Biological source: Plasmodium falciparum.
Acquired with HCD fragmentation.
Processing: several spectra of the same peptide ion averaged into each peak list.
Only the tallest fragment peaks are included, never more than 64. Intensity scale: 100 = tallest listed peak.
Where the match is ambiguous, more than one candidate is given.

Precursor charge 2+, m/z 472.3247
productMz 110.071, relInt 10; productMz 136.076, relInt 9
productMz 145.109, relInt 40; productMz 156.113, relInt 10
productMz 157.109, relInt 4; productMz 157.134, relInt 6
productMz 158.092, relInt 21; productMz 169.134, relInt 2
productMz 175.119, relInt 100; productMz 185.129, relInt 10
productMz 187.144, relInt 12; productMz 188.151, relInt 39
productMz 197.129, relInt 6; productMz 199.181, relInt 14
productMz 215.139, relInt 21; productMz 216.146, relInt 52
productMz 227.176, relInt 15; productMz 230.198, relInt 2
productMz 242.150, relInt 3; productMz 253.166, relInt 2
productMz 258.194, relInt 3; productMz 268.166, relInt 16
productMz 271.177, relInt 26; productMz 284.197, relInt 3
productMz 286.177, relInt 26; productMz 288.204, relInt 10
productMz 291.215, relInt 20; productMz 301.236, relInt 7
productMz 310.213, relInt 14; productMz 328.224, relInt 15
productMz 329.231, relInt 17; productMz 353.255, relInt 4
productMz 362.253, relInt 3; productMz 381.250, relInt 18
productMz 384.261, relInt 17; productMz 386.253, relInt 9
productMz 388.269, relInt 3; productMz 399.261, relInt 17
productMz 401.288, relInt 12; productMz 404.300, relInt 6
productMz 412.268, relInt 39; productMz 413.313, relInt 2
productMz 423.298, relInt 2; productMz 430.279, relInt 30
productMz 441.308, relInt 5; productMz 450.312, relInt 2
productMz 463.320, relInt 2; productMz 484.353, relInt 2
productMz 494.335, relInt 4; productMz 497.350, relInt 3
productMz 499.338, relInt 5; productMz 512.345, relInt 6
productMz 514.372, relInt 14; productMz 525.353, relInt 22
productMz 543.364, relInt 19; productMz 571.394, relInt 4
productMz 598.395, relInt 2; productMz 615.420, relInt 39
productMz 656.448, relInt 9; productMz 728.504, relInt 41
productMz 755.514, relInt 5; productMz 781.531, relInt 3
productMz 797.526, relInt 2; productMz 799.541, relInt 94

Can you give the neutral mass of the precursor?
First m/z − 1.00728, then × 2: 942.635 Da.

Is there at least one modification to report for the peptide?
Yes, the peptide has an iTRAQ 4-plex tag on the N-terminus.

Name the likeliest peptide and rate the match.
[iTRAQ4plex]-ALTLIIR
Estimated confidence: 99%

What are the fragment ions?
175.12 y1 | 216.15 b1 | 728.50 y6 | 145.11 intact tag | 615.42 y5 | 412.27 b3-H2O | 188.15 a1 | 430.28 b3 | 271.18 y2-NH3 | 525.35 b4-H2O | 215.14 internal-LT | 158.09 y1-NH3 | 543.36 b4 | 329.23 b2 | 384.26 y3-NH3 | 328.22 internal-LTL | 227.18 internal-LI | 199.18 internal-LI-CO | 514.37 y4 | 310.21 internal-LTL-H2O | 401.29 y3 | 187.14 internal-LT-CO | 288.20 y2 | 656.45 b5 | 301.24 a2 | 197.13 internal-LT-H2O | 441.31 internal-LTLI | 157.11 y1-H2O | 497.35 y4-NH3 | 463.32 precursor-H2O 2+ | 598.40 y5-NH3

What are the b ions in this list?
b1, b2, b3, b4 and b5.

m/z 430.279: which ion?
m/z 430.279 represents b3, namely the first 3 residues (ALT), charge 1+.

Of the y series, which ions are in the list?
y1, y2, y3, y4, y5 and y6.